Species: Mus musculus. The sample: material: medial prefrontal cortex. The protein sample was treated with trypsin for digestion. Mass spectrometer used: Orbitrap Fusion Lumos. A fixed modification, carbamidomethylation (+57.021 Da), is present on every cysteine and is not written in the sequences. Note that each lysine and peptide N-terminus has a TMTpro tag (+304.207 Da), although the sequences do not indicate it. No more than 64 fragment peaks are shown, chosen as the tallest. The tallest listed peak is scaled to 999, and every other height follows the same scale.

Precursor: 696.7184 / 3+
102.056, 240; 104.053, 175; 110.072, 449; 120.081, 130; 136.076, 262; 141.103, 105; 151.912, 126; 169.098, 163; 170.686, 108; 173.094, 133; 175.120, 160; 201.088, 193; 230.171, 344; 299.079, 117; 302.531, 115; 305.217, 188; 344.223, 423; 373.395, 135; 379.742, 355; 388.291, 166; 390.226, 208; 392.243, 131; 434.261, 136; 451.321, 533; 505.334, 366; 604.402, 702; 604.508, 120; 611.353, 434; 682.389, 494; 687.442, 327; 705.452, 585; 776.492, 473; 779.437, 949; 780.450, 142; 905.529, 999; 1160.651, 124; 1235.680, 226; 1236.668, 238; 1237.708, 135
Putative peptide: SIVTAEVSSMPACK
Estimated confidence: 0.99
Modified residues: only the fixed ones
Formula: C77[13C]14H156N18[15N]4O28S2
Calculated monoisotopic mass: 2087.1252 Da
Mass error: +3.9 ppm
Intensity explained: 66%
Backbone bonds with an ion: 10 of 13
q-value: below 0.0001
Organism: Mus musculus
Stretches of unproven order: V7-M10
Ion assignments:
m/z 102.06: immonium E
m/z 104.05: immonium M
m/z 141.10: internal PA-CO
m/z 169.10: internal PA
m/z 173.09: internal TA
m/z 201.09: internal AE
m/z 305.22: intact tag
m/z 390.23: y4^2
m/z 392.24: b1
m/z 451.32: y1
m/z 505.33: b2
m/z 604.40: b3
m/z 611.35: y2
m/z 682.39: y3
m/z 687.44: b4-H2O
m/z 705.45: b4
m/z 776.49: b5
m/z 779.44: y4
m/z 905.53: b6
m/z 1160.65: b9-H2O